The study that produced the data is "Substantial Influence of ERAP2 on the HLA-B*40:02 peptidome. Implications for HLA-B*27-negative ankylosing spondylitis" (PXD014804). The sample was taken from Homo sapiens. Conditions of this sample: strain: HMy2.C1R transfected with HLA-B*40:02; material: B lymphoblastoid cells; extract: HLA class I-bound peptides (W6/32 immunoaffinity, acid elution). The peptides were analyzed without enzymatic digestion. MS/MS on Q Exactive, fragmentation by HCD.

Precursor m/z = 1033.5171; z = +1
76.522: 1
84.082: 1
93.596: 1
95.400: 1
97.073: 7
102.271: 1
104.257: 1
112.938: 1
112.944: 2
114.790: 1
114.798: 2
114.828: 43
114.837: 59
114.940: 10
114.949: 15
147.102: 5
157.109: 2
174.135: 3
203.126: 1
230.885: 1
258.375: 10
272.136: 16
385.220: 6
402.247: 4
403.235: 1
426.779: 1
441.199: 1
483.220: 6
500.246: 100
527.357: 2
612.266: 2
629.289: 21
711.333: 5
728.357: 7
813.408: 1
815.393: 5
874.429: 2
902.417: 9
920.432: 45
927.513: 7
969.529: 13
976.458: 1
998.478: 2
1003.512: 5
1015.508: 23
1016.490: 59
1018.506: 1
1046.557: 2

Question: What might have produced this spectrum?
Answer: RDIDEVSSL (0.99)

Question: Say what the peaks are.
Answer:
272.136 b2
385.220 b3
500.246 b4
629.289 b5
728.357 b6
815.393 b7
902.417 b8
483.220 b4-NH3
612.266 b5-NH3
711.333 b6-NH3
874.429 a8
1015.508 parent-H2O
1016.490 parent-NH3

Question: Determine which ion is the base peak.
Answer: The peak at m/z 500.246 belongs to b4, i.e. the first 4 residues (RDID), charge 1+.